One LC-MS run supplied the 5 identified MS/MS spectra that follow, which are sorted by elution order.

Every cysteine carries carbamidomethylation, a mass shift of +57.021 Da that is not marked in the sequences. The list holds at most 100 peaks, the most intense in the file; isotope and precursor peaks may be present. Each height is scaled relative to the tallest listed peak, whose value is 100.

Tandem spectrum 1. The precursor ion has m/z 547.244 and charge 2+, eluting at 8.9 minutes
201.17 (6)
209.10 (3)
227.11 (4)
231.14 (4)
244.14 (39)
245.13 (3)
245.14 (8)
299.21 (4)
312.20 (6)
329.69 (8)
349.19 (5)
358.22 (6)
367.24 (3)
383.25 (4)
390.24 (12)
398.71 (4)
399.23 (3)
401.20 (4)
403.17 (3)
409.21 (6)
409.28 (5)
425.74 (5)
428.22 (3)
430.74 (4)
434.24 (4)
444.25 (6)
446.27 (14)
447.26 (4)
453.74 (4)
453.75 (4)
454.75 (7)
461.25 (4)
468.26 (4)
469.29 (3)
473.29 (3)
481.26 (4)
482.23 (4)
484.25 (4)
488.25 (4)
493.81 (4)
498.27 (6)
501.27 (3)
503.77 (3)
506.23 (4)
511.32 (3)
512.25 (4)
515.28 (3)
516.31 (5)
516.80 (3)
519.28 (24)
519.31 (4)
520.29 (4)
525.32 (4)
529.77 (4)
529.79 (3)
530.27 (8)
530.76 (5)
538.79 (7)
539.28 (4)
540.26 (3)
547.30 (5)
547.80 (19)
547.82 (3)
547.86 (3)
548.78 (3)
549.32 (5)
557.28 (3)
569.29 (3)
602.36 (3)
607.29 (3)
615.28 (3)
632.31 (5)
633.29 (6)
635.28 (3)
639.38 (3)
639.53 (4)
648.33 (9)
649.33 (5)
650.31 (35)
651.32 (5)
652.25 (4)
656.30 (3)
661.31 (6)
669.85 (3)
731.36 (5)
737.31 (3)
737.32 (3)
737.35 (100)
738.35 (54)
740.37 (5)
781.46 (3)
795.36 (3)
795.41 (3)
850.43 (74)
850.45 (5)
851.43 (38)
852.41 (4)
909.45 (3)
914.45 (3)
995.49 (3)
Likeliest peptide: DQLSMENEK
Confidence: 99%
Close rivals: n/a
Mods: none; Residues the ladder does not order: D1-Q2, N7-K9
Labelled peaks:
737.35: y6
850.43: y7
738.35: y6 iso1
244.14: b2
650.31: y5
519.28: y4
390.24: y3
444.25: b4
633.29: y5-NH3
651.32: y5 iso1
632.31: y5-H2O
227.11: b2-NH3
557.28: b5-H2O
501.27: y4-H2O

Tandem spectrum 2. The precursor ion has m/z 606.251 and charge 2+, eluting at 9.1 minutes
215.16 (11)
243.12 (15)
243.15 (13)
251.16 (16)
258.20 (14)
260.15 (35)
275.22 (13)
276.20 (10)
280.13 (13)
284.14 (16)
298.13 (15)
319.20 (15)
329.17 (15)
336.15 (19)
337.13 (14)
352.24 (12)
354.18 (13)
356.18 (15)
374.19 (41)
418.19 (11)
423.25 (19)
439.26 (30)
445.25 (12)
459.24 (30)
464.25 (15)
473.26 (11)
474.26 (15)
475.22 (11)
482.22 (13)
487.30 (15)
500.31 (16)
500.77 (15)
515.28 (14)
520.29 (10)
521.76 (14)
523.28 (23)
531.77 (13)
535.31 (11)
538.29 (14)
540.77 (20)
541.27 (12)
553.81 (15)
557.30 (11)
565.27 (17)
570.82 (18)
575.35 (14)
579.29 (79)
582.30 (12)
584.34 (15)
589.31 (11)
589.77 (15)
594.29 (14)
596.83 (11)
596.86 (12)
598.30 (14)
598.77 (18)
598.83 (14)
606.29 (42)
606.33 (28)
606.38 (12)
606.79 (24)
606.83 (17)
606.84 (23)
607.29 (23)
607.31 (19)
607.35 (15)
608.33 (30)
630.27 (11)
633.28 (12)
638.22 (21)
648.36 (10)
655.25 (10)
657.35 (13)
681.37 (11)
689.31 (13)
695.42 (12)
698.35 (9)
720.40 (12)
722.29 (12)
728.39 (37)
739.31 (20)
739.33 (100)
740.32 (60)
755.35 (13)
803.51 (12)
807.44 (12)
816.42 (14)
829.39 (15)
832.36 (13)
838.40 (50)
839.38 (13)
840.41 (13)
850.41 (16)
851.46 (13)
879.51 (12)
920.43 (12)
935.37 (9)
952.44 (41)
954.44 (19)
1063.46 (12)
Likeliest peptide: MQNVCGDMTR
Confidence: 99%
Close rivals: n/a
Mods: only the fixed ones; Residues the ladder does not order: M1-Q2, G6-M8, T9-R10
Labelled peaks:
739.33: y6
579.29: y5
740.32: y6 iso1
838.40: y7
952.44: y8
374.19: b3
260.15: b2
356.18: b3-H2O
243.12: b2-NH3
258.20: y2-H2O
839.38: y7 iso1
722.29: y6-NH3
1063.46: y9-NH3
445.25: a4
633.28: b5
473.26: b4
276.20: y2
935.37: y8-NH3

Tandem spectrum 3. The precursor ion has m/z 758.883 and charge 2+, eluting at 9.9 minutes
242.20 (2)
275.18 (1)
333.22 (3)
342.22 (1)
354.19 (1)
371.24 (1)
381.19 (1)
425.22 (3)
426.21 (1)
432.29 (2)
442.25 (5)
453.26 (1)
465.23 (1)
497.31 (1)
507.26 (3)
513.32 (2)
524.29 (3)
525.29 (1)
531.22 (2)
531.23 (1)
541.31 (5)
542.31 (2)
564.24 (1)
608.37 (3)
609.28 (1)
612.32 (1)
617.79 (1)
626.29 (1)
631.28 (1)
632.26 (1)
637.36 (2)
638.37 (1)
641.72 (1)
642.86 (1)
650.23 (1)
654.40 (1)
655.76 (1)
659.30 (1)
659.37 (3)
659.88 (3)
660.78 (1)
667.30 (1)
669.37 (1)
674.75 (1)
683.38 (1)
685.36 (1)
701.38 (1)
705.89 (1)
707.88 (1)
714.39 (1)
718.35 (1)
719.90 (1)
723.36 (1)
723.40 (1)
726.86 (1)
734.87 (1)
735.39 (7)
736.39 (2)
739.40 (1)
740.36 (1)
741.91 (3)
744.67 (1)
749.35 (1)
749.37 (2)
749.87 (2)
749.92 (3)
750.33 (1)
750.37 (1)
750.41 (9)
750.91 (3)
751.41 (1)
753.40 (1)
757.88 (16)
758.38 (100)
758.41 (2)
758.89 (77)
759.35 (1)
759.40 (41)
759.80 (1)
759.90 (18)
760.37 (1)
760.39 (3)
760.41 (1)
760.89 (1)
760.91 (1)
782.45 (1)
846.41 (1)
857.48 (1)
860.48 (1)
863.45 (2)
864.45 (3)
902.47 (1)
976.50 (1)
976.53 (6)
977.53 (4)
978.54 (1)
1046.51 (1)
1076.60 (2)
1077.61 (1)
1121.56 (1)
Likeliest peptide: AQNQVLQSSEVEGK
Confidence: 99%
Close rivals: n/a
Mods: none; Residues the ladder does not order: A1-Q2, N3-Q4, S8-E10, E12-K14
Labelled peaks:
735.39: y7
976.53: y9
541.31: b5
442.25: b4
977.53: y9 iso1
524.29: b5-NH3
659.37: y12(2+)
425.22: b4-NH3
333.22: y3
749.92: prec-H2O(2+)
863.45: y8
513.32: a5
637.36: b6-NH3
432.29: y4
736.39: y7 iso1
542.31: b5 iso1
782.45: b7
654.40: b6
718.35: y7-NH3
846.41: y8-NH3
631.28: y6-NH3
638.37: b6-NH3 iso1
525.29: b5-NH3 iso1
426.21: b4-NH3 iso1

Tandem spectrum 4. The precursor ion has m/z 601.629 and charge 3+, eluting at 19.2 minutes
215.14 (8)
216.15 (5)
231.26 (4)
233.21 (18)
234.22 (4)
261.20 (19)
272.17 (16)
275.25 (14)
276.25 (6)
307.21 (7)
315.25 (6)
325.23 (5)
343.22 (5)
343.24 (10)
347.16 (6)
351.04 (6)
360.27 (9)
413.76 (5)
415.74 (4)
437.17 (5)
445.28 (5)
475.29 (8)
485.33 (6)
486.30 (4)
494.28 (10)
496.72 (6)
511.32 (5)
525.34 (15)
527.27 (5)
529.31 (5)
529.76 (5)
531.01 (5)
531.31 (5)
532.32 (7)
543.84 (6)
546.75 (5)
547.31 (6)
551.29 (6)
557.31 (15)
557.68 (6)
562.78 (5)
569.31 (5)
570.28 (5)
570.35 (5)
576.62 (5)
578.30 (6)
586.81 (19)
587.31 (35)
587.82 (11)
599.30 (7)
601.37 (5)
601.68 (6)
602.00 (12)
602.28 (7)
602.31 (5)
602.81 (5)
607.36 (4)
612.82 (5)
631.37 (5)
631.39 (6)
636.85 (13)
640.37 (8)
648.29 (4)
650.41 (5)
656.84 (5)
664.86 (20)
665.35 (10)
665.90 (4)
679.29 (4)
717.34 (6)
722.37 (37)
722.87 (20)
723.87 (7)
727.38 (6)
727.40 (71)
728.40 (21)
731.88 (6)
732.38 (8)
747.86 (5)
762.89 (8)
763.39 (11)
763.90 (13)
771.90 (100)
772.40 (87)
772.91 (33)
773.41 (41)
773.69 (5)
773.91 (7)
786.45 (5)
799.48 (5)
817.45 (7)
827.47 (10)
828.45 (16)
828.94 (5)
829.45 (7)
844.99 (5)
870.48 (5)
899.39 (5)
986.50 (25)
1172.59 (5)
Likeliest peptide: FIVDGVWCVSDSYKK
Confidence: 99%
Close rivals: n/a
Mods: only the fixed ones; Residues the ladder does not order: S12-Y13
Labelled peaks:
771.90: y13(2+)
727.40: y6
722.37: y12(2+)
986.50: y8
728.40: y6 iso1
664.86: y11(2+)
586.81: y9(2+)
261.20: b2
233.21: a2
828.45: y14(2+)
525.34: y4
275.25: y2
343.24: b3-NH3
360.27: b3
640.37: y5
475.29: b4
532.32: b5
817.45: b7
631.39: b6
1172.59: y9
413.76: y7(2+)
799.48: b7-H2O

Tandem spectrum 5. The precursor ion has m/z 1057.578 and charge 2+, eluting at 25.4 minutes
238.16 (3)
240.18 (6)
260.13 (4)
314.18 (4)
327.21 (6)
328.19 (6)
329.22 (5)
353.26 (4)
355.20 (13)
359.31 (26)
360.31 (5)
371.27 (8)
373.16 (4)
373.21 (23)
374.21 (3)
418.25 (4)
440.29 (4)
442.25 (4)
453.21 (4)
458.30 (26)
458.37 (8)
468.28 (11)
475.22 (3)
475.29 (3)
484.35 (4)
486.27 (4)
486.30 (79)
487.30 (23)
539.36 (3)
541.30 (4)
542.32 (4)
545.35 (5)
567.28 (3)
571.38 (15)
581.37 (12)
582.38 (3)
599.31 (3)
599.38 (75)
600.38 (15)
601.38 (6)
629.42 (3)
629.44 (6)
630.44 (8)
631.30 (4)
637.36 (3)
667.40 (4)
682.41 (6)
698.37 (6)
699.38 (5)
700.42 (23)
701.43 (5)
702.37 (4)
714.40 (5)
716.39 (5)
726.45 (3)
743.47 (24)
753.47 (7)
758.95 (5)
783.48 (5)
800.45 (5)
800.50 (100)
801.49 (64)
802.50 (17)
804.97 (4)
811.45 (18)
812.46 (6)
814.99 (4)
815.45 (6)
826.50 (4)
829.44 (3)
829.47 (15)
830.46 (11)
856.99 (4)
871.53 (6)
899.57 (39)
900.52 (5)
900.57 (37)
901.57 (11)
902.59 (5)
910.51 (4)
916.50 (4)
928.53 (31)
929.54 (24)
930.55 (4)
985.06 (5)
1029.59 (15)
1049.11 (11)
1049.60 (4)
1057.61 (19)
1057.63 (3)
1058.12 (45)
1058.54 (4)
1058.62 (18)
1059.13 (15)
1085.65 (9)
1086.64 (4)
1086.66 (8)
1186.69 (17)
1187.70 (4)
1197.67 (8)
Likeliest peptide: DGSLLITEVTWVGNGNVLVK
Confidence: 99%
Close rivals: n/a
Mods: none; Residues the ladder does not order: D1-S3, G15-V17, L18-K20
Labelled peaks:
800.50: y8
486.30: b5
599.38: b6
801.49: y8 iso1
899.57: y9
928.53: b9
458.30: y4 or a5
359.31: y3
929.54: b9 iso1
743.47: y7
700.42: b7
373.21: b4
487.30: b5 iso1
811.45: b8-H2O
1186.69: y11
571.38: a6
829.47: b8
600.38: b6 iso1
1029.59: b10
355.20: b4-H2O
581.37: b6-H2O
468.28: b5-H2O
1085.65: y10
1197.67: b11-H2O
629.44: y6
682.41: b7-H2O
783.48: y8-NH3
360.31: y3 iso1
701.43: b7 iso1
260.13: b3
1086.64: y10 iso1
910.51: b9-H2O
374.21: b4 iso1
726.45: y7-NH3

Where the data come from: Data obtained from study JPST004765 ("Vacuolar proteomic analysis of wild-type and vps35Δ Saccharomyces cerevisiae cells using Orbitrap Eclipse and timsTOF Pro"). The sample originates from Saccharomyces cerevisiae. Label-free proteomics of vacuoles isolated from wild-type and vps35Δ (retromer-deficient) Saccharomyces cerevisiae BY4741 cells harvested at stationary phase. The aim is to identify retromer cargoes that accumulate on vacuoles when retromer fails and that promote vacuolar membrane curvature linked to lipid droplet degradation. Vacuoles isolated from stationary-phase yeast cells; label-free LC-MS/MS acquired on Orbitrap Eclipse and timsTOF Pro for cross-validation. Peptides were generated by digestion with trypsin. MS2 resolution: low (0.5 m/z tolerance).